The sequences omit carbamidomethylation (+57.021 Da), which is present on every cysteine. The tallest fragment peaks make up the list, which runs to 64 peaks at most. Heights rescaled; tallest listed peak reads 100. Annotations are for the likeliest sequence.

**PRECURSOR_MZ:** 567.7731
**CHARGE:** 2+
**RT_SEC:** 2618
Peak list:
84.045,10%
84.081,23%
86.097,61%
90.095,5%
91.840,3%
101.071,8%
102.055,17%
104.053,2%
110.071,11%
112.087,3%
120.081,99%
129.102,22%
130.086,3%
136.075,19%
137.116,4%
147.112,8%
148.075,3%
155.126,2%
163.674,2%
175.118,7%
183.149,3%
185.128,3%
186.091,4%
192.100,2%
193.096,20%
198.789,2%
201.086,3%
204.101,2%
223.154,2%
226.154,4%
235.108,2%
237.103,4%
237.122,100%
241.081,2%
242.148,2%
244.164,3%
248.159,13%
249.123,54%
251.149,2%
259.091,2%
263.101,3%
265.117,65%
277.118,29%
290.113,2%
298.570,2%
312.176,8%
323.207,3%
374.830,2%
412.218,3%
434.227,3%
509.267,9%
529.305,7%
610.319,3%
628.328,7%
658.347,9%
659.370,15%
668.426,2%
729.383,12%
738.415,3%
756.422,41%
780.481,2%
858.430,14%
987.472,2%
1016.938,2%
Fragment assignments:
| m/z | ion |
|---|---|
| 147.112 | y1 |
| 244.164 | y2 |
| 529.305 | y4 |
| 658.347 | y5 |
| 729.383 | y6 |
| 858.430 | y7 |
| 987.472 | y8 |
| 277.118 | b2 |
| 129.102 | y1-H2O |
| 130.086 | y1-NH3 |
| 226.154 | y2-H2O |
| 249.123 | a2 |
| 84.045 | imm. E-H2O |
| 84.081 | imm. K-NH3 |
| 102.055 | imm. E |
| 112.087 | imm. R-NH3 |
| 120.081 | imm. F |
Plausible peptides:
* FQ(+0.98)EAEERPK, very high
Modifications: deamidation on Q2
Molecular formula: C49H75N13O18
Error: -3.2 ppm
Backbone bonds with an ion: 7 of 8
Measured neutral mass: 1133.532 Da
Order not shown by the fragments: E6-R7

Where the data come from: Sample species: Homo sapiens. Sample conditions: method: SILAC spike-in standard, Q Exactive LC-MS/MS. The digest was prepared with trypsin. The method of fragmentation was HCD.